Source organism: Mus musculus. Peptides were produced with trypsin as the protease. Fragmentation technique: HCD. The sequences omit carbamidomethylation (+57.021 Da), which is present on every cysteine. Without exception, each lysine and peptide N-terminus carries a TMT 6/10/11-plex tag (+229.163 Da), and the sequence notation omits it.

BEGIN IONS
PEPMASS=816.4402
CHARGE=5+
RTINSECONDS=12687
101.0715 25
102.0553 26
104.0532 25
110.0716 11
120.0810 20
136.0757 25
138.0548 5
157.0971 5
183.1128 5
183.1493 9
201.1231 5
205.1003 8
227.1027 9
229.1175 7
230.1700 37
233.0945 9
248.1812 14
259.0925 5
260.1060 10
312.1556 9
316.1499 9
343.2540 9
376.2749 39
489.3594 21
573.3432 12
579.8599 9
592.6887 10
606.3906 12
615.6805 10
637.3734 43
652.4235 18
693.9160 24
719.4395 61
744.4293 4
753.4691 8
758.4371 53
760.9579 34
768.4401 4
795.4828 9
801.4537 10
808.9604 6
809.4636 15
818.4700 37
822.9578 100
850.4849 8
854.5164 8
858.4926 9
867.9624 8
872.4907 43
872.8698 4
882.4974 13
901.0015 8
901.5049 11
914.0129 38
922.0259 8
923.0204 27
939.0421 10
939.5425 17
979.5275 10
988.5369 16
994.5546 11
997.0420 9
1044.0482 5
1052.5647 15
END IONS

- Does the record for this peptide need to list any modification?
  Yes - phosphorylation on T18.

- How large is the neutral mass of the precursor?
  4077.165 Da, where the mass equals 5 times (m/z − 1.00728).

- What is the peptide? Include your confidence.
  1. ITELDKDLEEVTMQLQDT(ph)PEKTTYIK, probability 0.99

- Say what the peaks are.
  y1 376.2749; y2 489.3594; y3 652.4235; y4 753.4691; y5 854.5164; y6++ 606.3906; y8++ 719.4395; b1 343.2540; b3 573.3432; b5 801.4537; b6++ 579.8599; b7++ 637.3734; b8++ 693.9160; b9++ 758.4371; b10++ 822.9578; b11++ 872.4907; b12++ 923.0204; b13++ 988.5369; b14++ 1052.5647; y9-H3PO4++ 760.9579; y10-H3PO4++ 818.4700; y11-H3PO4++ 882.4974; y12-H3PO4++ 939.0421; b12-H2O++ 914.0129; b13-H2O++ 979.5275; b14-NH3++ 1044.0482; internal-VT-H2O 183.1128; internal-VT 201.1231; internal-TM-CO 205.1003; internal-PE 227.1027; internal-LD 229.1175; internal-TM 233.0945; internal-EE 259.0925; internal-MQ 260.1060; imm Q 101.0715; imm E 102.0553; imm M 104.0532; imm Y 136.0757; cleaved tag 230.1700; y12-H3PO4++ isotope 939.5425

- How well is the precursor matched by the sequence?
  The calculated m/z is 816.4404, so the error is -0.2 ppm.

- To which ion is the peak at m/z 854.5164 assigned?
  The peak at m/z 854.5164 belongs to y5, i.e. the last 5 residues (TTYIK), charge 1+.

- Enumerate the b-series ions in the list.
  b1, b3, b5, b6, b7, b8, b9, b10, b11, b12, b13 and b14.

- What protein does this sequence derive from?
  Gamma-aminobutyric acid type B receptor subunit 2 (Gabbr2, Q80T41), residues 801 to 826.